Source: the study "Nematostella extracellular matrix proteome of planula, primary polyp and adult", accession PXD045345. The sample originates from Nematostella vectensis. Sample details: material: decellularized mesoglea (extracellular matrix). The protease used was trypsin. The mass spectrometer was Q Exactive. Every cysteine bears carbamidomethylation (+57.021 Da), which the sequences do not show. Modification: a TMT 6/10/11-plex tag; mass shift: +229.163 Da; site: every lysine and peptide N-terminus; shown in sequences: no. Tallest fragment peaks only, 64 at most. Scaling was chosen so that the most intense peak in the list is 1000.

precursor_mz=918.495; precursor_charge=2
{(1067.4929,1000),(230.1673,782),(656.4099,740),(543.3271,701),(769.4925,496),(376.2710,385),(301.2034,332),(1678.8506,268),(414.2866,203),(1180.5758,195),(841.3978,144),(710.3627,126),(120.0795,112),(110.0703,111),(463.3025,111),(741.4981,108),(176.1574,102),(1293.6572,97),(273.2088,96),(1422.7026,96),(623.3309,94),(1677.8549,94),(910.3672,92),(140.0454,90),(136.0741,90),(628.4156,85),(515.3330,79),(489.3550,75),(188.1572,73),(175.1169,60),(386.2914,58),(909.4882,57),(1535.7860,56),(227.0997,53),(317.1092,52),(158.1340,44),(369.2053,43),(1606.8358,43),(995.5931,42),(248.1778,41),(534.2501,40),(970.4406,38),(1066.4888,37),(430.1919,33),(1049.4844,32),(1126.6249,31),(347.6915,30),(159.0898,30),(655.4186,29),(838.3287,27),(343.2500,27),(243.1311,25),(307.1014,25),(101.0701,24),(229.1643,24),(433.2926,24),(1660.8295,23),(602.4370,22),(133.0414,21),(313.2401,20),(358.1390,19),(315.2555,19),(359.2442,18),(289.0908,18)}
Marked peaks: y1 +K 376.27; y2 +S 463.30; y3 +C 623.33; y4 +S 710.36; y5 +M 841.40; y6 +E 970.44; y7 +P 1067.49; y7^2+ 534.25; y8 +L 1180.58; y9 +L 1293.66; y10 +E 1422.70; y11 +L 1535.79; b1 +A 301.20; b2 +L 414.29; b3 +E 543.33; b4 +L 656.41; b5 +L 769.49; b7 +PE 995.59; b8 +M 1126.62; y1-NH3 359.24; y7-H2O 1049.48; a1 273.21; a2 386.29; a3 515.33; a4 628.42; a5 741.50; parent-H2O^2+ 909.49; internal PE 227.10; internal LE 243.13; internal PEM 358.14; imm. C(cam) 133.04; whole tag 230.17
Putative peptide: ALELLPEMSCSK (very high)
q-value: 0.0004
From protein: T-complex protein 1 subunit theta (NEMVEDRAFT_v1g244189, A7SBU6)
Protein positions: 138-149
Neutral mass: 1834.975 Da